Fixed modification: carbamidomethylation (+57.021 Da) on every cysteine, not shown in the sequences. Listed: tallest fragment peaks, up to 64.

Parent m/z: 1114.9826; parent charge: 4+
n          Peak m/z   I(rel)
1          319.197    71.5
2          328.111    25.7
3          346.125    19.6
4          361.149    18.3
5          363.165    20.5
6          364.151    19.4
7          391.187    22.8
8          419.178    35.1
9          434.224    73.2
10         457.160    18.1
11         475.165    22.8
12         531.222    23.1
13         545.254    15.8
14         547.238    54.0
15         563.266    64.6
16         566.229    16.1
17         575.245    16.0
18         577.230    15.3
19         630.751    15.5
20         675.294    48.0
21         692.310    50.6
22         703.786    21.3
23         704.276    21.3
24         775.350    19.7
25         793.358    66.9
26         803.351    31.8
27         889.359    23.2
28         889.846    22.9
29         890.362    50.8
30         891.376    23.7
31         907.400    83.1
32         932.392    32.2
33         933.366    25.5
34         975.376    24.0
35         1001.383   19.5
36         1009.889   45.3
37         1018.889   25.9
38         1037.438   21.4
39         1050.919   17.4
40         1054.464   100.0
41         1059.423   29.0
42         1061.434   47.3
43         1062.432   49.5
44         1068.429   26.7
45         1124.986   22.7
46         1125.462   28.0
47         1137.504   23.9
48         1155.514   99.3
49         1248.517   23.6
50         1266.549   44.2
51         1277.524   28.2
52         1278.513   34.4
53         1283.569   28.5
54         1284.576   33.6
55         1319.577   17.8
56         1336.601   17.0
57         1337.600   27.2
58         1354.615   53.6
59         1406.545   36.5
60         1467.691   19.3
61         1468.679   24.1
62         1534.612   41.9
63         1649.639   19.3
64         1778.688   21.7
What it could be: {"SGHHQQEEESEEQNEGNSVLSGFSSEFLAQTFNTEEDTAK": 0.99}
Share of listed intensity explained: 69%; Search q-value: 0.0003; Residues the ladder does not order: S1-H4, S10-E12, Q13-N14, G16-N17, L20-F27, T38-K40
Peaks accounted for: y(3) at 319.197; int EES-H2O at 328.111; int EES at 346.125; int TFN at 363.165; int SEF at 364.151; b(4) at 419.178; y(4) at 434.224; int EEES at 475.165; y(5)-H2O at 545.254; b(5) at 547.238; y(5) at 563.266; b(10)-H2O²⁺ at 566.229; b(11)-H2O²⁺ at 630.751; b(6) at 675.294; y(6) at 692.310; b(12)²⁺ at 704.276; y(7)-H2O at 775.350; y(7) at 793.358; b(15)²⁺ at 889.846; y(8) at 907.400; b(17)²⁺ at 975.376; b(18)-H2O²⁺ at 1009.889; b(18)²⁺ at 1018.889; y(9)-NH3 at 1037.438; y(9) at 1054.464; b(19)-H2O²⁺ at 1059.423; b(9) at 1062.432; b(19)²⁺ at 1068.429; y(10)-H2O at 1137.504; y(10) at 1155.514; y(11)-NH3 at 1266.549; y(11) at 1283.569; y(11) iso1 at 1284.576; y(12)-H2O at 1336.601; y(12)-H2O iso1 at 1337.600; y(12) at 1354.615; y(13) at 1467.691; b(14) at 1649.639; b(15) at 1778.688

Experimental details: Digestion: trypsin. Ion dissociation was performed by HCD.